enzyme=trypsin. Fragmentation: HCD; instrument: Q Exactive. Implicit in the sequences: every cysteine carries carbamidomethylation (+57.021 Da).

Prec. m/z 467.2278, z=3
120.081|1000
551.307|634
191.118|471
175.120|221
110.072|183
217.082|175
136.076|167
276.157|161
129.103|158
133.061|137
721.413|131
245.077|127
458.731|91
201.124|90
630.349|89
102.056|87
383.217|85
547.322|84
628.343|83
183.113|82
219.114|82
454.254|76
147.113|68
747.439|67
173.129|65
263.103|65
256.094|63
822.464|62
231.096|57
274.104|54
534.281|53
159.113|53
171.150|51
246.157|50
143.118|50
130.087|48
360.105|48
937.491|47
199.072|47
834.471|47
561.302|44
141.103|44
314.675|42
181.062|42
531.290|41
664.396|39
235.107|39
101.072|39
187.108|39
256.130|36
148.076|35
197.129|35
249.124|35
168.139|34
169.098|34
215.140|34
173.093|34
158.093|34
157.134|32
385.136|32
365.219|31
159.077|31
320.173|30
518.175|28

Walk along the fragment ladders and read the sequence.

For the precursor at m/z 467.2278 in charge state 3+, the neutral mass is 1398.662 Da.

Start at 19.018 (water plus a proton) and follow the y series from the C-terminus:
y1 175.120: +156.102 = R
y2 246.157: +71.037 = A
y3 383.217: +137.060 = H
y4 454.254: +71.037 = A
y5 551.307: +97.053 = P
y6 664.396: +113.089 = L/I
y7 721.413: +57.017 = G
y8 822.464: +101.051 = T
y9 937.491: +115.027 = D
Intact peptide (MH+) less the final y ion: 462.18 = a gap of unknown composition

From these steps alone: <462.18>DTGLPAHAR. L = Leu or Ile.

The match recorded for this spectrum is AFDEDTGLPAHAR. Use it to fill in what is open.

462.18 Da is AFDE, whose residues add up to 462.175.
Calculated mass 1398.653 Da; observed 1398.662 Da.

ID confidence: 99%
Interpreted peaks:
  102.06 imm E
  110.07 imm H
  120.08 imm F
  141.10 int PA-CO
  158.09 y1-NH3
  159.08 int TG
  169.10 int PA
  175.12 y1
  191.12 a2
  199.07 int DT-H2O
  217.08 int DT
  219.11 b2
  235.11 int FD-CO
  245.08 int DE
  246.16 y2
  256.09 int DTG-H2O
  263.10 int FD
  274.10 int DTG
  276.16 y5++
  360.11 int DED
  383.22 y3
  454.25 y4
  534.28 y5-NH3
  551.31 y5
  664.40 y6
  721.41 y7
  822.46 y8
  937.49 y9